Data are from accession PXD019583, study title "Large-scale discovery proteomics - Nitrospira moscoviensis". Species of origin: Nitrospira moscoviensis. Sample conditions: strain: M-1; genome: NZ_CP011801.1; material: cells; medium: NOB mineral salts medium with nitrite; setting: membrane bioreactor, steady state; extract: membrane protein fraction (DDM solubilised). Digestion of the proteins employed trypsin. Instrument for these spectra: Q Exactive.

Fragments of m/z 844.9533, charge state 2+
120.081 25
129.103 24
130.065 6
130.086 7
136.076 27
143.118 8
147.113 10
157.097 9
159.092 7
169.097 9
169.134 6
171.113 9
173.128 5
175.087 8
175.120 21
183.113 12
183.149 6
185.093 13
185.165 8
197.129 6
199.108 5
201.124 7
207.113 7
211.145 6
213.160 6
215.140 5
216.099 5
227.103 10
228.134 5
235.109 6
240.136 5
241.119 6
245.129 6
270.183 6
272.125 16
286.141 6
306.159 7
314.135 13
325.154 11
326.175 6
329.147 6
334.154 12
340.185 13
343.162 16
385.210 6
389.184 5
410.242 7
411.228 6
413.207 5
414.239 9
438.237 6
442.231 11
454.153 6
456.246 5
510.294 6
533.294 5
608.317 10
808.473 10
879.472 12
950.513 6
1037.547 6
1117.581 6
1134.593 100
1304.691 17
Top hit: GDVLGLPSAGTIGFQTR
Probability correct: 99%
Chemical formula: C74H121N21O24; Calculated mass: 1687.8893 Da; Precursor mass error: +1.6 ppm; Share of listed intensity explained: 38%; Backbone bonds with an ion: 9 of 16; Observed mass: 1687.892 Da; Order not shown by the fragments: G1-V3, G10-I12, G13-T16
Peaks accounted for: 120.08: immonium F | 175.12: y1 | 216.10: int. SAG | 270.18: int. VLG | 272.13: b3 | 385.21: b4 | 414.24: a5 | 442.23: b5 | 608.32: y5 | 879.47: y8 | 950.51: y9 | 1037.55: y10 | 1134.59: y11 | 1304.69: y13